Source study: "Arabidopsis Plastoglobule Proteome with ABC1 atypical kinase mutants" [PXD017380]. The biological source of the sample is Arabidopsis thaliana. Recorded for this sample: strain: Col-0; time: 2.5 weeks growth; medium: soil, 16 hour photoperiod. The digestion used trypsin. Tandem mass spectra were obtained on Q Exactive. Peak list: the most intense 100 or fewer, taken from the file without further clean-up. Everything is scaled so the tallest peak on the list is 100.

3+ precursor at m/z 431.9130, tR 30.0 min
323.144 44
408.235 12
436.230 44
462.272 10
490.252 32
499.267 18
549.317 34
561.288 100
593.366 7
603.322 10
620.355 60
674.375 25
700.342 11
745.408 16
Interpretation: NAHLIAIADVEK [99%]
Calculated monoisotopic mass: 1292.7089 Da
Precursor error: +6.4 ppm
Matched intensity: 89%
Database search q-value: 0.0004
Observed mass: 1292.717 Da
Residues the ladder does not order: N1-H3, D9-K12
Interpreted peaks:
323.144	b3+
408.235	a4+
436.230	b4+
490.252	y4+
549.317	b5+
561.288	y5+
603.322	b6-NH3+
620.355	b6+
674.375	y6+
745.408	y7+